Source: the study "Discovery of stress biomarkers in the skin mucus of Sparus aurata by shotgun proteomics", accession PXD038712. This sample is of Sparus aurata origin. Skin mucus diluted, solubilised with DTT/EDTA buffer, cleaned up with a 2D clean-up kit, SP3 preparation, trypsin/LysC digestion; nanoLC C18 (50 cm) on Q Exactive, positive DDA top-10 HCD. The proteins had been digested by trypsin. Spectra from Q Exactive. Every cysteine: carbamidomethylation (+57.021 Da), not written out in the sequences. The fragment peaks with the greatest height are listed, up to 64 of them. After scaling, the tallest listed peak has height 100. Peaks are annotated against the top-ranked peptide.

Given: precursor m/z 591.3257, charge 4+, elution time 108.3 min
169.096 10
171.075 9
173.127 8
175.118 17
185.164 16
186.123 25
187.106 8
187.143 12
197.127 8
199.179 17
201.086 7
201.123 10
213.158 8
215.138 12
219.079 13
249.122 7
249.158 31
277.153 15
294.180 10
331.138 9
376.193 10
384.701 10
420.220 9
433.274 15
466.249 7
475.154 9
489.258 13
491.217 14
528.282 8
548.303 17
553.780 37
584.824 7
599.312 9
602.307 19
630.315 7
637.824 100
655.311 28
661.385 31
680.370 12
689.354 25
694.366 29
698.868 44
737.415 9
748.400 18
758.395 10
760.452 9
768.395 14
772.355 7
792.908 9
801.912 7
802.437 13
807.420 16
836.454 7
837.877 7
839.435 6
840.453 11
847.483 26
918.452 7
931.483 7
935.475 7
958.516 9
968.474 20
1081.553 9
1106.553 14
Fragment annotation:
ion	m/z
y4	433.27
b9 2+	489.26
y5	548.30
b10 2+	553.78
b5	599.31
b11 2+	602.31
b12 2+	637.82
y6	661.39
b13 2+	694.37
b14 2+	758.40
y7	760.45
b15-H2O 2+	792.91
b15 2+	801.91
b8	840.45
y8	847.48
y9-NH3	958.52
b10	1106.55
Ranked matches:
* RLEAELGAHEPAIQSVLDTGKK 0.99
Modifications: none | Elemental formula: C102H172N30O34 | Explained intensity: 38% | Bond coverage: 12 of 21 | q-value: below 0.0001 | Taxon: Sparus aurata